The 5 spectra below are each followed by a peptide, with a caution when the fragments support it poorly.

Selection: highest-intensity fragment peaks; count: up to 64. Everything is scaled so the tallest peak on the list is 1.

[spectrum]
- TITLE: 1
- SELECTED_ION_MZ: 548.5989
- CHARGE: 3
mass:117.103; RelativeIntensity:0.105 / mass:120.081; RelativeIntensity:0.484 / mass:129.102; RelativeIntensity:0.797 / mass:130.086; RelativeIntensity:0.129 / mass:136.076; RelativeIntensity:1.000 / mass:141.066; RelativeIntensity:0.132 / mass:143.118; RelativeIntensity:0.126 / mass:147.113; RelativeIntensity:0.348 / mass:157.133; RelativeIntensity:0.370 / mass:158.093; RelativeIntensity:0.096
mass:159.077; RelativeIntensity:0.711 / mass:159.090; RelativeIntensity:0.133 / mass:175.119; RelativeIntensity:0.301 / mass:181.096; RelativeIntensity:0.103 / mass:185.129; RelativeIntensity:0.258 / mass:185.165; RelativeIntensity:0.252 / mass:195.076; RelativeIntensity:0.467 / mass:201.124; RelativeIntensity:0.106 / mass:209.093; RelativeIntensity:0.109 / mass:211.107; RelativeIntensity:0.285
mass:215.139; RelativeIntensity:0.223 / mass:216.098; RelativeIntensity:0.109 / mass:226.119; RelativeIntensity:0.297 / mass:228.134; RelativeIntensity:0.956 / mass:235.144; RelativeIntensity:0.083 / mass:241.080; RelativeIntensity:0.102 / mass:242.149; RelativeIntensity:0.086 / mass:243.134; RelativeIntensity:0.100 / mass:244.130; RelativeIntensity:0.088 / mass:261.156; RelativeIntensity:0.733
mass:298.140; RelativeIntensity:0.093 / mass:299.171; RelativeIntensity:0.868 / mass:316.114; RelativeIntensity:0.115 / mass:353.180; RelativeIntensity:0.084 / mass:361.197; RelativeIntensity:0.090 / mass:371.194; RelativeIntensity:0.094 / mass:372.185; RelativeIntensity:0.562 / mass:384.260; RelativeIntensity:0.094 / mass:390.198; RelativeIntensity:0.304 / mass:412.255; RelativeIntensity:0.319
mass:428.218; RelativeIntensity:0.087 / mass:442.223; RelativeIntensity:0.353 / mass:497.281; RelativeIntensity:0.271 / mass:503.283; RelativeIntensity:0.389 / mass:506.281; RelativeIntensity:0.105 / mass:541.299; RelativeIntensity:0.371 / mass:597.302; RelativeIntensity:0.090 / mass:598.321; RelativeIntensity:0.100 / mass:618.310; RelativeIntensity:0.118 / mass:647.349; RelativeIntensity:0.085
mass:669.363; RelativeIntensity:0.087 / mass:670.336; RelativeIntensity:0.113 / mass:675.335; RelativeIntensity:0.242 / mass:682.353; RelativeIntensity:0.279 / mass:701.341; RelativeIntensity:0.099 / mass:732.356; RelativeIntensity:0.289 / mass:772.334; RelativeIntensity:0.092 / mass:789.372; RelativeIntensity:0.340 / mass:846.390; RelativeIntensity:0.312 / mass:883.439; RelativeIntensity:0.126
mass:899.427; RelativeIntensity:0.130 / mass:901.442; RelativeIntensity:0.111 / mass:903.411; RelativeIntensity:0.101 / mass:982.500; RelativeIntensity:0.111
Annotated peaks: 147.113 y1 +K | 261.156 y2 +N | 390.198 y3 +E | 503.283 y4 +L | 675.335 y5 +D[+57.0215] | 789.372 y6 +N | 903.411 y7 +N | 228.134 b2 +VQ | 299.171 b3 +A | 412.255 b4 +L | 541.299 b5 +E | 670.336 b6 +E | 129.102 y1-H2O | 130.086 y1-NH3 | 244.130 y2-NH3 | 372.185 y3-H2O | 211.107 b2-NH3 | 384.260 a4
First choice: VQALEEANND[+57.0215]LENK (prob. 35%); VQALE[+57.0215]EANNDLENK (prob. 25%); VQALEE[+57.0215]ANNDLENK (prob. 10%)

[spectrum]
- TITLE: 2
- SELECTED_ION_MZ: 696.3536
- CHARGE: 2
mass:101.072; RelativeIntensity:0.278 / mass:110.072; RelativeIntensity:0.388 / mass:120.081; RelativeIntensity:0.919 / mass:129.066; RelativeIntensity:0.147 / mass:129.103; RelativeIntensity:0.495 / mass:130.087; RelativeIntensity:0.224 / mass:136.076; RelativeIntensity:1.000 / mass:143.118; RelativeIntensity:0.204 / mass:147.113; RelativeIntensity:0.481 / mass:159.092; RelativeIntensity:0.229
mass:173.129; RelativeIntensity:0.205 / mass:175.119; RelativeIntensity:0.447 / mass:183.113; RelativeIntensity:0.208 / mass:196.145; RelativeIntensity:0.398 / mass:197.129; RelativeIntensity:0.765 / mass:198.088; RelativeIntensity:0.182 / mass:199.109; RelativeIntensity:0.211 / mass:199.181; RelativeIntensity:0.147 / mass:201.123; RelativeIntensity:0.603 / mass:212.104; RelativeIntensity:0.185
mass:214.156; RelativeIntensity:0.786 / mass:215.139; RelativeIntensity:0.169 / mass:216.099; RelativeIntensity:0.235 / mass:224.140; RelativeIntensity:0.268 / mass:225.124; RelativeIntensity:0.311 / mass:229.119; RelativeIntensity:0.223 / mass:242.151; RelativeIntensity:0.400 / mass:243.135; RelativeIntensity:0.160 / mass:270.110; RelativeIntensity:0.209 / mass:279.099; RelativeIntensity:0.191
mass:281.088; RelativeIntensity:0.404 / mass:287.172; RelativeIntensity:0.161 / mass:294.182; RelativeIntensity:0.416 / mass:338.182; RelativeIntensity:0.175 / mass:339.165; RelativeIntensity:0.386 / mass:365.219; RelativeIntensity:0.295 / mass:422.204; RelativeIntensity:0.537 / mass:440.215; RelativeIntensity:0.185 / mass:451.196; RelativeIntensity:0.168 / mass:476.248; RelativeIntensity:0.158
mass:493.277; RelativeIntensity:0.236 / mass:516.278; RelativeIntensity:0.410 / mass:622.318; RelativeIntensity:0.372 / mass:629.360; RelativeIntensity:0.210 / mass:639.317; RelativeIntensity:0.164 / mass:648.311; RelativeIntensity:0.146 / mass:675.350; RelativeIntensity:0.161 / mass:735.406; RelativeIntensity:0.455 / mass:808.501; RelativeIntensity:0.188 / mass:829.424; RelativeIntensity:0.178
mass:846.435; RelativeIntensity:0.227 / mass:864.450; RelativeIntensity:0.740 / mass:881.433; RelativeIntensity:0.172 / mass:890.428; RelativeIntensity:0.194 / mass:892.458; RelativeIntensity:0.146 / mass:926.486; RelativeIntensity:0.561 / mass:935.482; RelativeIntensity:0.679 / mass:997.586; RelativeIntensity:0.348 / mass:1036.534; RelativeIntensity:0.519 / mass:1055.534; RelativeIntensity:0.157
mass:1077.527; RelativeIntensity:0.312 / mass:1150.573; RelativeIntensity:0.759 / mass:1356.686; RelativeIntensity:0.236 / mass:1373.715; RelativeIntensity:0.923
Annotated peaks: 147.113 y1 +K | 294.182 y2 +F | 365.219 y3 +A | 493.277 y4 +Q | 622.318 y5 +E | 735.406 y6 +L | 864.450 y7 +E | 935.482 y8 +A | 1036.534 y9 +T | 1150.573 y10 +N | 242.151 b2 +QL | 129.103 y1-H2O | 130.087 y1-NH3 | 476.248 y4-NH3 | 846.435 y7-H2O | 224.140 b2-H2O | 225.124 b2-NH3 | 338.182 b3-H2O | 339.165 b3-NH3 | 440.215 b4-NH3 | 639.317 b6-H2O | 881.433 b8-H2O | 101.072 a1 | 214.156 a2 | 198.088 NT-H2O internal | 215.139 EL-CO internal | 216.099 NT internal | 243.135 EL internal | 120.081 imm(F)
First choice: QLNTAELEQAFK (prob. 90%)

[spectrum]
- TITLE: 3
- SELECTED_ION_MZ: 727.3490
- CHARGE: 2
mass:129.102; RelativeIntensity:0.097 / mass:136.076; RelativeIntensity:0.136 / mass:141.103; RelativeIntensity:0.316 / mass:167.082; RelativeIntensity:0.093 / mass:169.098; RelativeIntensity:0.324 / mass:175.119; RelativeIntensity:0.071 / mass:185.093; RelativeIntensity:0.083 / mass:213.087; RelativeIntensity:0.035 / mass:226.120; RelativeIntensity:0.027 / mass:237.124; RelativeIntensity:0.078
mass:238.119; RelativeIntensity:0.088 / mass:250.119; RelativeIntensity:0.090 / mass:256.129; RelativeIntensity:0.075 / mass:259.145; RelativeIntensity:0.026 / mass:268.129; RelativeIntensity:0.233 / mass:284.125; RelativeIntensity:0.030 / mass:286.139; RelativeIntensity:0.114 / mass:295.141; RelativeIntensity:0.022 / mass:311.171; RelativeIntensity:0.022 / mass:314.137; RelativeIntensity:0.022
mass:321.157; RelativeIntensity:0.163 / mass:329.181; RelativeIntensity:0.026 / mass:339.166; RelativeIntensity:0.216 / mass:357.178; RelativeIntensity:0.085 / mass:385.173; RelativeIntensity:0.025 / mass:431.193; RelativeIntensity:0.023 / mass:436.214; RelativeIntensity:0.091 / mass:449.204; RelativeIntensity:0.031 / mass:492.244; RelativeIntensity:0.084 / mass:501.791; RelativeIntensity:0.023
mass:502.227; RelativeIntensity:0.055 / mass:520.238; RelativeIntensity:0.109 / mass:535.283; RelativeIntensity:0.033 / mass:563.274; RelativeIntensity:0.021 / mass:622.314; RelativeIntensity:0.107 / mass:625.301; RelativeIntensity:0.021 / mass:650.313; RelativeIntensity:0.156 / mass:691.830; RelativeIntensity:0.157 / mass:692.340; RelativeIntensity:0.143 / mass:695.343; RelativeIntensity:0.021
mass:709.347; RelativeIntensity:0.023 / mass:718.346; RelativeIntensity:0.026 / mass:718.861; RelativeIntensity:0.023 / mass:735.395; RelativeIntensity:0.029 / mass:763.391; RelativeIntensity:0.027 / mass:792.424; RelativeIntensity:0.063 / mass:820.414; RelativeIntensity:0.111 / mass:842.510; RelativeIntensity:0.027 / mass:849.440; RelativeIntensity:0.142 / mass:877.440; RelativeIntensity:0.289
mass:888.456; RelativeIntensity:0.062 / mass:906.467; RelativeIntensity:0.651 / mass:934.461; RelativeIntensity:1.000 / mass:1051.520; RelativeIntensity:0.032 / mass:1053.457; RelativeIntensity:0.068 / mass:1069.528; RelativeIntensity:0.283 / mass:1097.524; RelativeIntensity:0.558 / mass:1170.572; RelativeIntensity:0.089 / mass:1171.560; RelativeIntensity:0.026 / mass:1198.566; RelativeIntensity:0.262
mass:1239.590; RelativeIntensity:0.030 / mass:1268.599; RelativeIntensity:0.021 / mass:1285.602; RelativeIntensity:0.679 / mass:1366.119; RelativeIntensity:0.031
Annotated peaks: 175.119 y1 +R | 436.214 y4 +SSS | 535.283 y5 +V | 650.313 y6 +S[+27.9949] | 763.391 y7 +L | 820.414 y8 +G | 877.440 y9 +G | 934.461 y10 +G | 1097.524 y11 +Y | 1198.566 y12 +T | 1285.602 y13 +S | 691.830 y14 2+ +P | 169.098 b2 +AP | 256.129 b3 +S | 357.178 b4 +T | 520.238 b5 +Y | 238.119 b3-H2O | 339.166 b4-H2O | 502.227 b5-H2O | 141.103 a2 | 329.181 a4 | 492.244 a5 | 718.346 precursor-H2O 2+ | 167.082 PS-H2O internal | 185.093 PS internal | 268.129 PST-H2O internal | 286.139 PST internal | 449.204 PSTY internal | 136.076 imm(Y)
First choice: APSTYGGGLS[+27.9949]VSSSR (prob. 85%)

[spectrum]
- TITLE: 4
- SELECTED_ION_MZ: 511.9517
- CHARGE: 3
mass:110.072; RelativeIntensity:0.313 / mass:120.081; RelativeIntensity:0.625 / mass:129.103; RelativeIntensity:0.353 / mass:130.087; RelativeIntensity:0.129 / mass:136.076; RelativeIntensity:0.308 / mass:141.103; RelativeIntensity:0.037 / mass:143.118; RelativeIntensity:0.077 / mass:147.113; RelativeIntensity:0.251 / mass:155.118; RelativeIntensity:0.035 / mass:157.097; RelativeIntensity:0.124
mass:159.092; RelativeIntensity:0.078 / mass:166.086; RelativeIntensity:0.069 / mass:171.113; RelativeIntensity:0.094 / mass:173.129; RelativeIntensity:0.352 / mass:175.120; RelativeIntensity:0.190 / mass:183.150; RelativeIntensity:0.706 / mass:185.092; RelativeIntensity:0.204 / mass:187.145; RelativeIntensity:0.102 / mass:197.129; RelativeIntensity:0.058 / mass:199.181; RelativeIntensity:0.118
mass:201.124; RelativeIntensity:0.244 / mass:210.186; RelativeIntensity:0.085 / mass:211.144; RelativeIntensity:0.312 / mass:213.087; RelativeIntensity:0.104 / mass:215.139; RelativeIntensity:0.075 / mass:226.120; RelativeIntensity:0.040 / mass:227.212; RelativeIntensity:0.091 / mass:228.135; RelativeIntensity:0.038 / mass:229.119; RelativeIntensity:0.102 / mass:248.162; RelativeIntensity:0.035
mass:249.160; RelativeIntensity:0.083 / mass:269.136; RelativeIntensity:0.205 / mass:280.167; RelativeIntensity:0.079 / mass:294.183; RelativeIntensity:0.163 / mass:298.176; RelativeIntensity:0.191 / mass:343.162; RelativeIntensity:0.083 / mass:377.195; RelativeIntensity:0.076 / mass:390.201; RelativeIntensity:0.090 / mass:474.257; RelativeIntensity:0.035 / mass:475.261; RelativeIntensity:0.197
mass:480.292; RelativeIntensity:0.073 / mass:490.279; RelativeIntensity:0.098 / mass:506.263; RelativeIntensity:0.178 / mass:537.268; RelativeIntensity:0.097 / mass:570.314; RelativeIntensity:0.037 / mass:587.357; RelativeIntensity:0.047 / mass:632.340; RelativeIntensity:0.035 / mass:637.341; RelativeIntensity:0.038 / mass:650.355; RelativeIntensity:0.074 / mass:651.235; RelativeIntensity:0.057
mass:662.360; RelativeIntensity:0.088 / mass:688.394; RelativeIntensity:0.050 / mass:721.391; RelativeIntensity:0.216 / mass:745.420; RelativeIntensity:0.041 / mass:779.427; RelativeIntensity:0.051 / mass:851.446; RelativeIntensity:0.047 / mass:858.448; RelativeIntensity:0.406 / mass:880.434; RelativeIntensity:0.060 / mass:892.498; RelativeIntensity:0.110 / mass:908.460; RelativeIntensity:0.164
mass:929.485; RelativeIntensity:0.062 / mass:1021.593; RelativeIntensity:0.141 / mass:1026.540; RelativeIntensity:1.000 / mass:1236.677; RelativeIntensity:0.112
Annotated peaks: 147.113 y1 +K | 390.201 y3 +NE | 537.268 y4 +F | 269.136 y4 2+ | 650.355 y5 +L | 721.391 y6 +A | 858.448 y7 +H | 929.485 y8 +A | 1026.540 y9 +P | 570.314 y10 2+ +L | 1236.677 y11 +P | 662.360 y12 2+ +S | 211.144 b2 +PL | 298.176 b3 +S | 129.103 y1-H2O | 130.087 y1-NH3 | 632.340 y5-H2O | 280.167 b3-H2O | 587.357 b6-H2O | 183.150 a2 | 157.097 SP-CO internal | 173.129 LS-CO internal | 185.092 SP internal | 201.124 LS internal | 377.195 PAHA internal | 490.279 PAHAL internal | 110.072 imm(H) | 120.081 imm(F)
First choice: PLSPLPAHALFNEK (prob. 99%)

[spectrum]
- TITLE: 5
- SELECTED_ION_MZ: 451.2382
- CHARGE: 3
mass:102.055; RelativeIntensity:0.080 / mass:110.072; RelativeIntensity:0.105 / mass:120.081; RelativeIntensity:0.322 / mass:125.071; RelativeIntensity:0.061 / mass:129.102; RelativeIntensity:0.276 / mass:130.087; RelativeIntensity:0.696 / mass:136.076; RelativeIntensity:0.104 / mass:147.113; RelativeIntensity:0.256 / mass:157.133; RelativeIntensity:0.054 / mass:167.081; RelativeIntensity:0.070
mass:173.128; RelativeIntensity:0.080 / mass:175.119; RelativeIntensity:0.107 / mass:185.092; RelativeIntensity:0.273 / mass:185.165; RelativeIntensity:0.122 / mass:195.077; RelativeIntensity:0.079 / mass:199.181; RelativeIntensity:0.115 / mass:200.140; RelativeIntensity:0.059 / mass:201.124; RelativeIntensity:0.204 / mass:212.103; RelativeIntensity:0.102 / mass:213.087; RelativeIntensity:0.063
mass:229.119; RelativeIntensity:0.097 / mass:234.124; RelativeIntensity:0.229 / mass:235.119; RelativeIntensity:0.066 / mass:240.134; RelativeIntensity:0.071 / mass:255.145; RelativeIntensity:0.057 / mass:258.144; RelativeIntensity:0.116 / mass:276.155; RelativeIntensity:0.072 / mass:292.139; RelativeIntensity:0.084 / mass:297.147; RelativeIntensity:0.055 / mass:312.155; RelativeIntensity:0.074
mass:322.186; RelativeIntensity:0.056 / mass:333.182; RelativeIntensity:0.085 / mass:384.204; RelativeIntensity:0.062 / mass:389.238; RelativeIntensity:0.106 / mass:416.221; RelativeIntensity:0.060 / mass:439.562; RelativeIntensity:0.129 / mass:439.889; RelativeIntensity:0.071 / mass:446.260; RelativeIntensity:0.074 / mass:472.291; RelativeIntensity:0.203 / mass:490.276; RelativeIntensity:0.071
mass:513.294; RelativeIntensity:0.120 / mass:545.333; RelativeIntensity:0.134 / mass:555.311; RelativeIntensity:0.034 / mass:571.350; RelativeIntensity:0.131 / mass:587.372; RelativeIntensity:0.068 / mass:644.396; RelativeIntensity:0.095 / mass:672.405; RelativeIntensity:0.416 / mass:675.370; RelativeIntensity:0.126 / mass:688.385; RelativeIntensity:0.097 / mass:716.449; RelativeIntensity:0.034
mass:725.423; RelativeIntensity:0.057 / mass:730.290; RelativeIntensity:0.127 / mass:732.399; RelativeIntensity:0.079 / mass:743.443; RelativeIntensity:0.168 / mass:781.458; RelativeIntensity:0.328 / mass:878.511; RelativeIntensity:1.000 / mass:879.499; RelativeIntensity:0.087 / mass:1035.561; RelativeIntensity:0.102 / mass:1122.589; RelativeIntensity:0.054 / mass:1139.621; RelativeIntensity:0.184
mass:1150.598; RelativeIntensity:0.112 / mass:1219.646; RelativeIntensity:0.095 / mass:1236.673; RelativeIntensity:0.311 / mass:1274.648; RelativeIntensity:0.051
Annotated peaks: 147.113 y1 +K | 276.155 y2 +E | 389.238 y3 +L | 587.372 y5 +VV | 781.458 y6 +H[+57.0215] | 878.511 y7 +P | 513.294 y8 2+ +F | 1139.621 y9 +N | 1236.673 y10 +P | 213.087 b2 +DP | 129.102 y1-H2O | 130.087 y1-NH3 | 258.144 y2-H2O | 1122.589 y9-NH3 | 1219.646 y10-NH3 | 195.077 b2-H2O | 185.092 a2 | 212.103 PN internal | 292.139 PH[+57.0215] internal | 490.276 PH[+57.0215]VV internal | 732.399 PH[+57.0215]VVLE internal | 102.055 imm(E) | 110.072 imm(H) | 120.081 imm(F)
First choice: DPNFPH[+57.0215]VVLEK (prob. 25%); DPNFPHVVLE[+57.0215]K (prob. 10%)

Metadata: The sample analysed here came from Sordaria macrospora. The proteins had been digested by trypsin. For these measurements the instrument was Q Exactive HF. Fragment m/z values are singly charged equivalents where a charge could be assigned, and as recorded otherwise.